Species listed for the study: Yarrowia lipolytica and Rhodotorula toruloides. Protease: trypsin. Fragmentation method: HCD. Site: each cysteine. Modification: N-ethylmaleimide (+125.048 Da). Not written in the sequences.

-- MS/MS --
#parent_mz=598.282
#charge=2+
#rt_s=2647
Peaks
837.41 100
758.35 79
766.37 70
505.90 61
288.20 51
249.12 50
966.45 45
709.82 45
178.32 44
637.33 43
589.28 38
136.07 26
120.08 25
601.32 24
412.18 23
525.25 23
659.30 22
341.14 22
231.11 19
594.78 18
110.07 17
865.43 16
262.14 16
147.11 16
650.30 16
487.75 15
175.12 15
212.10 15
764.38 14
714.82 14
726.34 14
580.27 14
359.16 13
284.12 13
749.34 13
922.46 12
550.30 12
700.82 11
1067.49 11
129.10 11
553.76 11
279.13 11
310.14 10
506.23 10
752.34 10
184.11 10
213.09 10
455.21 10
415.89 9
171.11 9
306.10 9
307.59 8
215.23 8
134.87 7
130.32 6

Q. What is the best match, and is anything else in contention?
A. AGTEAESFDLR
Match confidence: 99%

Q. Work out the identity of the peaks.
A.
| m/z | ion |
|---|---|
| 175.12 | y1 |
| 288.20 | y2 |
| 550.30 | y4 |
| 637.33 | y5 |
| 766.37 | y6 |
| 837.41 | y7 |
| 966.45 | y8 |
| 1067.49 | y9 |
| 359.16 | b4 |
| 749.34 | y6-NH3 |
| 525.25 | y9-H2O++ |
| 212.10 | b3-H2O |
| 341.14 | b4-H2O |
| 412.18 | b5-H2O |
| 589.28 | p-H2O++ |
| 120.08 | immonium F |

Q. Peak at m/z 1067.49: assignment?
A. m/z 1067.49 corresponds to y9, i.e. the last 9 residues (TEAESFDLR), charge 1+.

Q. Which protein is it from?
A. Putative alpha-amylase (AAT19DRAFT_11993, A0A2T0AEZ2, Rhodotorula toruloides), residues 331 to 341 (other genes whose proteins hold it: 1).

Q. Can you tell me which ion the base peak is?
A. Peak at m/z 837.41, assigned y7: the last 7 residues (AESFDLR), charge 1+.

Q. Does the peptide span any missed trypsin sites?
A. None present.